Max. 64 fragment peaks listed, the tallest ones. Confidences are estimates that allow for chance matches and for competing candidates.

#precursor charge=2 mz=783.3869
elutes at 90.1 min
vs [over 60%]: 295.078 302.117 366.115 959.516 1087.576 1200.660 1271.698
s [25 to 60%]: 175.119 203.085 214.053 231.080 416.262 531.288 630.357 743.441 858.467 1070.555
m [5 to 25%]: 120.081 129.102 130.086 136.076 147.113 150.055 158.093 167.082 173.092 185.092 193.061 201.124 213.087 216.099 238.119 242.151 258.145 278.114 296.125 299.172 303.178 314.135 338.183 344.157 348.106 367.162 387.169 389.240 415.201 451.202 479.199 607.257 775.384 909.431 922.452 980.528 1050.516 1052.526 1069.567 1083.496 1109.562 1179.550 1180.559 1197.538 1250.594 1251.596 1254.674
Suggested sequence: M[Oxidation]M[Oxidation]ALQTDIVDLQR
Match confidence: 99%
Close rivals: none in contention
Modifications: oxidation on M1 and oxidation on M2
Chemical formula: C64H112N18O23S2
Error: +0.2 ppm
Matched intensity: 68%
Bonds covered: 11 of 12
From protein: Inhibitor of nuclear factor kappa-B kinase subunit beta (IKBKB, O14920)
Location: 537-549
Species: Homo sapiens
Neutral mass: 1564.759 Da
Fragment ions: y1 = 175.119, y2 = 303.178, y3 = 416.262, y4 = 531.288, y5 = 630.357, y6 = 743.441, y7 = 858.467, y8 = 959.516, y9 = 1087.576, y10 = 1200.660, y11 = 1271.698, b2 = 295.078, b3 = 366.115, b4 = 479.199, b5 = 607.257, y1-NH3 = 158.093, y9-H2O = 1069.567, y9-NH3 = 1070.555, y11-NH3 = 1254.674, b2-CH4SO = 231.080, b3-CH4SO = 302.117, b3-H2O = 348.106, b4-CH4SO = 415.201, a4 = 451.202, internal LQ = 242.151
Likely also present: DPTAEQFQEELEK [z=2] - y1 = 147.113, b2 = 213.087, b3 = 314.135, y3 = 389.240, y6 = 775.384, y7 = 922.452, y8 = 1050.516, y9 = 1179.550, y10 = 1250.594

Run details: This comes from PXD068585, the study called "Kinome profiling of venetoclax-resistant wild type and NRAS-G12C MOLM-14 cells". Sample from Homo sapiens. The study asks how acute myeloid leukemia cells become resistant to venetoclax and gilteritinib, with RAS pathway stimulation as the suspected cause. Kinome profiling by multiplexed kinase inhibitor bead enrichment compared MOLM-14 cells with wild type or G12C-mutant NRAS, either treatment-naive or venetoclax resistant. Digestion of the proteins employed trypsin. Instrument: Q Exactive HF; fragmentation: HCD.